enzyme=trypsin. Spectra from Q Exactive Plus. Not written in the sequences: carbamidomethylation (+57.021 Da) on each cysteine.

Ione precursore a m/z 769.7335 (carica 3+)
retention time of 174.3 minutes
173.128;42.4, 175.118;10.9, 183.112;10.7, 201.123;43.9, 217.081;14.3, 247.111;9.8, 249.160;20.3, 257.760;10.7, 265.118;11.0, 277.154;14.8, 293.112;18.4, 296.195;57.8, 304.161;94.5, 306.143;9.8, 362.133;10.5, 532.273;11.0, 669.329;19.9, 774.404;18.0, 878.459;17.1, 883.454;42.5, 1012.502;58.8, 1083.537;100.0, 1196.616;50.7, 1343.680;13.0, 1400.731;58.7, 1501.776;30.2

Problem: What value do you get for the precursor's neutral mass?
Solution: 2306.179 Da, i.e. (m/z − 1.00728) × 3.

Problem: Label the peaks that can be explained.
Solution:
mz,ion
175.12,y1
304.16,y2
532.27,y4
669.33,y5
883.45,y7
1012.50,y8
1083.54,y9
1196.62,y10
1343.68,y11
1400.73,y12
1501.78,y13
201.12,b2
183.11,b2-H2O
296.20,b3-H2O
173.13,a2
217.08,int. ES
249.16,int. LY-CO
265.12,int. YE-CO
277.15,int. LY
293.11,int. YE
306.14,int. TGF

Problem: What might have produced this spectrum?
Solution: ISLYESLTGFIAEITHLDER
Estimated confidence: 99%

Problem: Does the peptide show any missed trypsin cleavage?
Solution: There are none.

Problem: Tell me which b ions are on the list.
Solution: b2.

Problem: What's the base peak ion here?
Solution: The annotation at m/z 1083.537 is y9, which stands for the last 9 residues (AEITHLDER), charge 1+.